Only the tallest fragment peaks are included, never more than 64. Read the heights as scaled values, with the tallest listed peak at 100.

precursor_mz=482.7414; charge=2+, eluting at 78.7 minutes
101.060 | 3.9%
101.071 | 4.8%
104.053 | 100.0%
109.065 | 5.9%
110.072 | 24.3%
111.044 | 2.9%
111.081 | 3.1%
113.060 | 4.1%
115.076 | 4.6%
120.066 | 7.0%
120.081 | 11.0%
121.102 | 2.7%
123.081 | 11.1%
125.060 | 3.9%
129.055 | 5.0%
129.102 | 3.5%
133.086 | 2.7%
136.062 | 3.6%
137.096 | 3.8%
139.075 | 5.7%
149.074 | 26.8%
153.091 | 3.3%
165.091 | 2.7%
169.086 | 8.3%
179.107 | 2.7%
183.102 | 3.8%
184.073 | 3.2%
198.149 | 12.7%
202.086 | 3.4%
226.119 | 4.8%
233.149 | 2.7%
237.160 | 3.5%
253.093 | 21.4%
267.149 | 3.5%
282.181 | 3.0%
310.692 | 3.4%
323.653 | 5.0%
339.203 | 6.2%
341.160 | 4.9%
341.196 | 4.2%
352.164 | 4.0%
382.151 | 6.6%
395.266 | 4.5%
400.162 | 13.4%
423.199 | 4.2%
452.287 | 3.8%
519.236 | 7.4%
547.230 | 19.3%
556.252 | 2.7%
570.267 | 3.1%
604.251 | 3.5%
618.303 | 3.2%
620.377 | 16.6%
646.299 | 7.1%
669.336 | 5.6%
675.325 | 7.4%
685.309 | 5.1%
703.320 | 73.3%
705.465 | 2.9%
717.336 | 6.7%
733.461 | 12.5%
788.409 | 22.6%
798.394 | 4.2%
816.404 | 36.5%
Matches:
1. HDFFVGLM-(-0.98) (99%)
PTMs: amidation on the C-terminus
Formula: C46H65N11O10S
Theoretical neutral mass: 963.4637 Da
Intensity explained: 64%
Bonds covered: 6 of 7
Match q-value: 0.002
Protein: Tachykinin-3 (Tac3, P55099)
Protein's organism: Mus musculus
Observed mass: 963.468 Da
Peak annotations: Imm-M at 104.053, b6 at 703.320, b7 at 816.404, y1 at 149.074, Imm-H at 110.072, a7 at 788.409, b2 at 253.093, b4 at 547.230, b3 at 400.162, Imm-F at 120.081, a4 at 519.236, a6 at 675.325, b5 at 646.299, b3-H2O at 382.151, b6-H2O at 685.309, b5^2 at 323.653, b7-H2O at 798.394, b6^2 at 352.164, a5 at 618.303

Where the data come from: The analysed material came from Mus musculus. Sample conditions: material: brain; strain: C57BL/KS; genotype: Lepr db/+; health: lean control; time: age 15 weeks. The analysis was done without digesting the sample with a protease. Fragmentation technique: HCD.